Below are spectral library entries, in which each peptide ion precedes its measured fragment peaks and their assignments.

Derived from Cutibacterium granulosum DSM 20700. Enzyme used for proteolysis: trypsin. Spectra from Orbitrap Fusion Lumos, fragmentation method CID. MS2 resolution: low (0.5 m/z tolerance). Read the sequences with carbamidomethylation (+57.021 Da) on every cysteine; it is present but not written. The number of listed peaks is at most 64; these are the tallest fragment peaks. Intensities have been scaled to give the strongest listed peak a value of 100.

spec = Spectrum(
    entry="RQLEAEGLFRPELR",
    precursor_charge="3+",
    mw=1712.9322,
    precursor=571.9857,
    mz=np.array([175.11,288.24,289.20,341.81,435.18,459.45,465.43,489.36,494.62,495.47,498.37,500.27,501.37,514.34,515.40,519.59,521.98,527.23,546.14,552.78,554.57,555.30,560.85,563.60,564.35,566.74,590.89,594.64,597.48,601.70,618.39,634.65,642.86,649.92,652.08,653.12,688.48,697.57,698.51,700.59,701.55,706.01,709.27,714.30,715.04,716.09,726.58,727.42,728.43,733.53,751.70,752.51,757.70,758.84,759.58,765.92,770.79,771.54,779.18,780.16,785.45,828.69,850.61,997.64]),
    intensity=np.array([5,57,14,11,18,5,9,8,38,8,5,20,6,12,6,6,11,8,9,5,5,6,10,38,6,18,21,8,7,6,6,6,5,8,80,22,7,41,12,13,7,11,7,100,49,6,10,17,13,14,13,10,6,12,9,18,12,10,15,15,5,7,5,6]),
    ann=["y1","y2","","","","","","","y8^2","","","","","y4","","","","b4","","","","","","","","","","y10^2","","","","","","","","","","","","","","","","b12^2","y12^2","","","b6","","","","","","","","","b13^2 or y13-H2O^2","","","","","","",""]
)
Confidence: almost certain